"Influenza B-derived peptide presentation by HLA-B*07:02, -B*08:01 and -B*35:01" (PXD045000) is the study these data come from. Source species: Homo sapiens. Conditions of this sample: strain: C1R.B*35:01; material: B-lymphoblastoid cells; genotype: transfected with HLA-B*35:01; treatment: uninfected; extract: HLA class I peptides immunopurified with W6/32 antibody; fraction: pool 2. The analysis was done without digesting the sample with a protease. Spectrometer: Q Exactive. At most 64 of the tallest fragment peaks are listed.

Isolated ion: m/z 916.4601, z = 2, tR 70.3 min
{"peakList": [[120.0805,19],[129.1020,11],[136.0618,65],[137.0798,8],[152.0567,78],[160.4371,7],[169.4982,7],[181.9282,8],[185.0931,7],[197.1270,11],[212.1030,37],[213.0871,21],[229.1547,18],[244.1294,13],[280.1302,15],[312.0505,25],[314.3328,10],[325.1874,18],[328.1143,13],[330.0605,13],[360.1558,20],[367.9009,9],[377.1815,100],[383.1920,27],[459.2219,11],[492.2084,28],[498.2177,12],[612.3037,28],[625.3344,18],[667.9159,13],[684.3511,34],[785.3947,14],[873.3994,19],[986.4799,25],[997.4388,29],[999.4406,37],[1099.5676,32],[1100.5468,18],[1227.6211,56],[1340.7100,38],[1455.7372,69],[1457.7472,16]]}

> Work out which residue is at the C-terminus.
Phenylalanine, i.e. F.

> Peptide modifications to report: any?
No, there is none to report.

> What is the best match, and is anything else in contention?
{"KDDVAQTDLLQIDPNF": "99%"}

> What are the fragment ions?
| m/z | ion |
|---|---|
| 280.13 | y2 |
| 377.18 | y3 |
| 492.21 | y4 |
| 244.13 | b2 |
| 873.40 | b8 |
| 986.48 | b9 |
| 1099.57 | b10 |
| 1227.62 | b11 |
| 1340.71 | b12 |
| 1455.74 | b13 |
| 360.16 | y3-NH3 |
| 185.09 | DP-CO internal |
| 212.10 | PN internal |
| 213.09 | DP internal |
| 120.08 | imm. F |

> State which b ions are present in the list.
b2, b8, b9, b10, b11, b12 and b13.